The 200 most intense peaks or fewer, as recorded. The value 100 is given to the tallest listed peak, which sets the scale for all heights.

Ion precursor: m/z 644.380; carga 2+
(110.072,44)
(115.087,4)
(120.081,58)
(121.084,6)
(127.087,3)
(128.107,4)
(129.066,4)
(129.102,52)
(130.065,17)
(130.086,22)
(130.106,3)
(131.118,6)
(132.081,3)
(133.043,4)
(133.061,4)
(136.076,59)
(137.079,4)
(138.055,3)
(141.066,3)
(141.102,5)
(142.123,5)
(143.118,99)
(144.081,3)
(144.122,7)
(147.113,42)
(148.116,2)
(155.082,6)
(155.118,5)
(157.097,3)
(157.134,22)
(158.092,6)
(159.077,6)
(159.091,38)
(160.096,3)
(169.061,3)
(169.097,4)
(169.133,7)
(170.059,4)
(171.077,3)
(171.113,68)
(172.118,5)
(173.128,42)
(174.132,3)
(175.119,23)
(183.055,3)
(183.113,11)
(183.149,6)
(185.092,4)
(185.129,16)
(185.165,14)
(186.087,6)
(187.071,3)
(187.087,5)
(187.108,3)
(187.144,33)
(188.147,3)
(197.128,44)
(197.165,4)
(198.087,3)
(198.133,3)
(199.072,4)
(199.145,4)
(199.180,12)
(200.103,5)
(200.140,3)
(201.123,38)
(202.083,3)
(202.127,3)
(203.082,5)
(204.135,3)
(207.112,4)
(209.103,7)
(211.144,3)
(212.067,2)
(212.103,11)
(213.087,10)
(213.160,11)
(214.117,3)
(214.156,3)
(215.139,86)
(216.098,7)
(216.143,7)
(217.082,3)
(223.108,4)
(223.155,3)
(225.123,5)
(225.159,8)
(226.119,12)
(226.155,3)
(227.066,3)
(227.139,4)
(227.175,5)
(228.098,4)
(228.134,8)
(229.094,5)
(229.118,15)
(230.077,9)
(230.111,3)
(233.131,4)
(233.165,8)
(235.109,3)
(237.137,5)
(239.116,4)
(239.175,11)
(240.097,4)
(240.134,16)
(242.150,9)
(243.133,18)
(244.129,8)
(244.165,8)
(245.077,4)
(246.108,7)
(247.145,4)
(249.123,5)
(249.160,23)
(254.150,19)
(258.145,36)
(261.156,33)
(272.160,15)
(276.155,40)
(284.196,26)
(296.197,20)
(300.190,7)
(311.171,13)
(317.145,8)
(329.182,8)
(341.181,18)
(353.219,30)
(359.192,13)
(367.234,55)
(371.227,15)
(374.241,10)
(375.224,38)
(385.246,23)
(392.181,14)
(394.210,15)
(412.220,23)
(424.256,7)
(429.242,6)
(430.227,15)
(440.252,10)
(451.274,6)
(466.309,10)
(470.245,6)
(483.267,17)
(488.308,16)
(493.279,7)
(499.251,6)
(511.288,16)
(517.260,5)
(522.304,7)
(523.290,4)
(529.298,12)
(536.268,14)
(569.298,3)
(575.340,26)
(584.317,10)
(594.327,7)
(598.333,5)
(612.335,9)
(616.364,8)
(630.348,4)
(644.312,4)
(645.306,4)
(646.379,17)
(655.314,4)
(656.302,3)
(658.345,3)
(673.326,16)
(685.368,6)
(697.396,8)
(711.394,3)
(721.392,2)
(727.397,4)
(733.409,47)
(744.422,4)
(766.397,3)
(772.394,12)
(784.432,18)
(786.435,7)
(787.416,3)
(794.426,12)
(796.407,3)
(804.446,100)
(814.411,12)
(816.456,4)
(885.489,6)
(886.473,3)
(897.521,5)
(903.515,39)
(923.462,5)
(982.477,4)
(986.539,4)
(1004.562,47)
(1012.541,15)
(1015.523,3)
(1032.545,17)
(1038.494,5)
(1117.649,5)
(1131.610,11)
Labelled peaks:
147.113 → y(1)
276.155 → y(2)
375.224 → y(3)
488.308 → y(4)
575.340 → y(5)
646.379 → y(6)
733.409 → y(7)
804.446 → y(8)
903.515 → y(9)
1004.562 → y(10)
1117.649 → y(11)
171.113 → b(2)
284.196 → b(3)
385.246 → b(4)
129.102 → y(1)-H2O
130.086 → y(1)-NH3
258.145 → y(2)-H2O
786.435 → y(8)-H2O
787.416 → y(8)-NH3
394.210 → y(8)-NH3++
367.234 → b(4)-H2O
143.118 → a(2)
212.103 → internal ASA-H2O
228.098 → internal SAS-H2O
230.111 → internal ASA
246.108 → internal SAS
254.150 → internal TVA-H2O
272.160 → internal TVA
300.190 → internal SLV
317.145 → internal ASAS
329.182 → internal VASA
359.192 → internal TVAS
371.227 → internal ASLV
130.106 → y(1)-H2O 13C
144.122 → a(2) 13C
148.116 → y(1) 13C
172.118 → b(2) 13C
Candidates:
  GIITVASASLVEK 0.99
Modifications: none
Formula: C57H102N14O19
Intensity explained: 38%
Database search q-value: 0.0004
Measured neutral mass: 1286.745 Da
Peptide ends: one end was not made by the enzyme

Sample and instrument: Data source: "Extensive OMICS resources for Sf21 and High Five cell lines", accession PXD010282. The study covers Spodoptera frugiperda and Trichoplusia ni. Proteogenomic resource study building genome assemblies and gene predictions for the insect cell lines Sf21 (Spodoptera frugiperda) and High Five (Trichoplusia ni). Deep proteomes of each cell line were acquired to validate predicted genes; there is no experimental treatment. Experimental condition: strain: Sf21; material: cells; extract: tryptic peptides, high pH reversed-phase prefractionated; method: MaxQuant Andromeda peak list, HCD FTMS. Proteolysis: trypsin. Multiply charged fragments may be listed at their singly charged m/z, since the data were charge-deconvoluted.